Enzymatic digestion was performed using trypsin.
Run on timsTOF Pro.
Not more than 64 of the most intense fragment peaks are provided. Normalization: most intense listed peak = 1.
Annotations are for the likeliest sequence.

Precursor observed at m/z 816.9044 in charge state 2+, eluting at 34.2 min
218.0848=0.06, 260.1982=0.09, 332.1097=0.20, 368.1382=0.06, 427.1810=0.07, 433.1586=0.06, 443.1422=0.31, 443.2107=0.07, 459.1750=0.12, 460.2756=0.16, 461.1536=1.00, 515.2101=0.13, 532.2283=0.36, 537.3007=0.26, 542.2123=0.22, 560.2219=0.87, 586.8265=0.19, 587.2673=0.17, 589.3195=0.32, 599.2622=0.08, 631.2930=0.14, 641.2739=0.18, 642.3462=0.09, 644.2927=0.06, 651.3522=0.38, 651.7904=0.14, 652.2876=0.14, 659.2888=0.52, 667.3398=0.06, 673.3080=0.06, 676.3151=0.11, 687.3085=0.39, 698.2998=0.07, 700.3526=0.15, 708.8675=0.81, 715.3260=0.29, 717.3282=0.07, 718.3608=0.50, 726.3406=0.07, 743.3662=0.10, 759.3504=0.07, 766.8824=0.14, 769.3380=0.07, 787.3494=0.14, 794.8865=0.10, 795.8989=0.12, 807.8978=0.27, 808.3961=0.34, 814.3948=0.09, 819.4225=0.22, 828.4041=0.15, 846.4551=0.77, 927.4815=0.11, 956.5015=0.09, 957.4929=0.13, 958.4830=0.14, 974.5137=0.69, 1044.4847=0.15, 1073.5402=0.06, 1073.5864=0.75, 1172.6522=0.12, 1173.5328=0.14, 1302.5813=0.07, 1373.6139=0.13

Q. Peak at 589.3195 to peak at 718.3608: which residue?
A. Observed difference: 129.0413. Matching residue: glutamate (E). Residue mass: 129.0426.

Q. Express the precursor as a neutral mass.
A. 1631.794 Da, where the mass equals 2 times (m/z − 1.00728).

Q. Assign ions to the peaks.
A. 260.1982 y2+ | 332.1097 b3+ | 433.1586 a4+ | 443.1422 b4-H2O+ | 459.1750 int DDEV | 460.2756 y4+ | 461.1536 b4+ | 532.2283 a5+ | 537.3007 y9++ | 542.2123 b5-H2O+ | 560.2219 b5+ | 586.8265 y10++ | 587.2673 b10++ | 589.3195 y5+ | 631.2930 a6+ | 641.2739 b6-H2O+ | 642.3462 y11-H2O++ | 651.3522 y11++ | 651.7904 b11++ | 652.2876 b11++ isotope | 659.2888 b6+ | 687.3085 b12++ | 700.3526 y6-H2O+ | 708.8675 y12++ | 718.3608 y6+ | 759.3504 a7+ | 769.3380 b7-H2O+ | 787.3494 b7+ | 807.8978 p-H2O++ | 808.3961 p-NH3++ | 846.4551 y7+ | 956.5015 y8-H2O+ | 957.4929 y8-NH3+ | 974.5137 y8+ | 1044.4847 b9+ | 1073.5864 y9+ | 1172.6522 y10+ | 1173.5328 b10+ | 1302.5813 b11+ | 1373.6139 b12+

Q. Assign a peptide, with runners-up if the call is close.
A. TDDEVVQKEEEAIK [high, 99%]

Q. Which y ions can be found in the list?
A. y2, y4, y5, y6, y7, y8, y9, y10, y11 and y12.

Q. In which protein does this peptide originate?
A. Histidine kinase/HSP90-like ATPase domain-containing protein (EDS130_LOCUS15770, A0A814I2G8, Adineta ricciae), residues 50 to 63 (not unique: other genes encoding it, 17).